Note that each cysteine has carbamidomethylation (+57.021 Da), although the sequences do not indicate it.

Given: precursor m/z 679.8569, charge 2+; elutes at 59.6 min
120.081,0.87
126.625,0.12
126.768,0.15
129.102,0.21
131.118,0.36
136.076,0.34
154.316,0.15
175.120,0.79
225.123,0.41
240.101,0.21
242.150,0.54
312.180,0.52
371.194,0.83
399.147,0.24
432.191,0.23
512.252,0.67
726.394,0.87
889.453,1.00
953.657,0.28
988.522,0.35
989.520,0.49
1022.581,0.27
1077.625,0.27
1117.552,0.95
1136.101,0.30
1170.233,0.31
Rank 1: LQEVYTLAEHR [secure]
PTMs: none; Molecular formula: C60H95N17O19; Monoisotopic mass: 1357.6990 Da; Precursor mass error: +0.2 ppm; Protein: Importin-8 (IPO8, O15397); Residues whose order the peaks leave open: L1-Q2, T6-L7, A8-E9
Fragment annotation:
m/z 136.08: immonium Y
m/z 175.12: y1+
m/z 225.12: b2-NH3+
m/z 242.15: b2+
m/z 312.18: y2+
m/z 371.19: b3+
m/z 512.25: y4+
m/z 726.39: y6+
m/z 889.45: y7+
m/z 988.52: y8+
m/z 1117.55: y9+

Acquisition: The sample under study is from Homo sapiens. Ion dissociation was performed by HCD.